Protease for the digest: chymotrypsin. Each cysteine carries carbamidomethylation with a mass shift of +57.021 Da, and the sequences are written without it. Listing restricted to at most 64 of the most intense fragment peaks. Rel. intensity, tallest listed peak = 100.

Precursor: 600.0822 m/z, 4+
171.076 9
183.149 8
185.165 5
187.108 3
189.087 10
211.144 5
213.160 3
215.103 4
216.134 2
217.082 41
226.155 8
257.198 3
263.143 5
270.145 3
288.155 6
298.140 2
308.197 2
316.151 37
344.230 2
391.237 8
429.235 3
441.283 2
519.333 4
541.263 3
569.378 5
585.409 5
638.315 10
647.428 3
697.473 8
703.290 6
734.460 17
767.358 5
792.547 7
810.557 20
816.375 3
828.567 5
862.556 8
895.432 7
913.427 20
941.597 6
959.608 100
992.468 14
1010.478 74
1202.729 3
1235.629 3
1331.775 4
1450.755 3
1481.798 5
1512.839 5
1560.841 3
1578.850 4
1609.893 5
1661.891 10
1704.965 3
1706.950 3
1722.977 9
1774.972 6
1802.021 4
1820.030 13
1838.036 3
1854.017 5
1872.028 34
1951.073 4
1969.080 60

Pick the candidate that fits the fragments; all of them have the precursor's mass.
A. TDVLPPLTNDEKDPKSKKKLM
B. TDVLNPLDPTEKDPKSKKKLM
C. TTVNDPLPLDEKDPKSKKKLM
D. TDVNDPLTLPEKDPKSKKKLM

TDVLPPLTNDEKDPKSKKKLM (A). The number of matched b and y ions is 17 for A, 13 for B, 9 for C and 11 for D.

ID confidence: confident, 99%
Fragment annotation: y2+ at 263.143 | y3+ at 391.237 | y4+ at 519.333 | y5+ at 647.428 | y6+ at 734.460 | y7+ at 862.556 | y8+ at 959.608 | y10+ at 1202.729 | y11+ at 1331.775 | y13+ at 1560.841 | y14+ at 1661.891 | y15+ at 1774.972 | y16+ at 1872.028 | y17+ at 1969.080 | b2+ at 217.082 | b3+ at 316.151 | b4+ at 429.235 | y8-H2O+ at 941.597 | y16-H2O+ at 1854.017 | y17-H2O+ at 1951.073 | b3-H2O+ at 298.140 | a2+ at 189.087 | a3+ at 288.155 | LP-CO internal at 183.149 | VL-CO internal at 185.165 | DV-CO internal at 187.108 | LP internal at 211.144 | VL internal at 213.160 | DV internal at 215.103 | KS internal at 216.134 | PK internal at 226.155 | KK internal at 257.198 | LPP internal at 308.197 | KSK internal at 344.230 | PKSK internal at 441.283 | PLTND internal at 541.263 | PKSKK internal at 569.378 | PPLTND internal at 638.315 | PKSKKK internal at 697.473